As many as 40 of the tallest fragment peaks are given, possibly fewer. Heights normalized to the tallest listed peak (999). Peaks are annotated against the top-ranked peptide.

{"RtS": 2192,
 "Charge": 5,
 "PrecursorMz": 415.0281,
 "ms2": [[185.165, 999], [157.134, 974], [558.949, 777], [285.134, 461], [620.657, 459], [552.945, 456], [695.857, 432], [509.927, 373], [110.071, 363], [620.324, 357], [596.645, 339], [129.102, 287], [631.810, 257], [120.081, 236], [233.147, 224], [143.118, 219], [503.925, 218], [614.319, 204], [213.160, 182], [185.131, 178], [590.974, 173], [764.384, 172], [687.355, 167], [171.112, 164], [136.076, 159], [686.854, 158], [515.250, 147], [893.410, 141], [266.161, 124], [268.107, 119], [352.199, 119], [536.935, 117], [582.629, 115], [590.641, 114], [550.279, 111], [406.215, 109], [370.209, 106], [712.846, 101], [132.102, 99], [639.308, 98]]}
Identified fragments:
132.10	y1 +L
233.15	y2 +T
370.21	y3 +H
550.28	y10(2+)
631.81	y11(2+) +Y
695.86	y12(2+) +K
764.38	y13(2+) +H
509.93	y13(3+)
558.95	y14(3+) +F
596.65	y15(3+) +I
620.32	y16(3+) +A
213.16	b2 +LV
352.20	y3-H2O
686.85	y12-H2O(2+)
185.17	a2
143.12	int. VA-CO
171.11	int. VA
266.16	int. HK
285.13	int. FH
110.07	immonium H
120.08	immonium F
136.08	immonium Y
620.66	y16(3+) 13C
687.36	y12-H2O(2+) 13C
Ranking:
- LVAIFHKYSGREGDKHTL (near certain, 99%)
Mods: none
Formula: C94H147N27O26
Calculated mass: 2070.1011 Da
Bond coverage: 10 of 17
Organism: Homo sapiens
Precursor neutral mass: 2070.104 Da
Order taken from the database: L1-V2, S9-K15

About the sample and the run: Organisms in this study: Escherichia coli and Homo sapiens. The sample: strain: A549; material: cells. Protease: none. Instrument and fragmentation method: Orbitrap Exploris 480, HCD.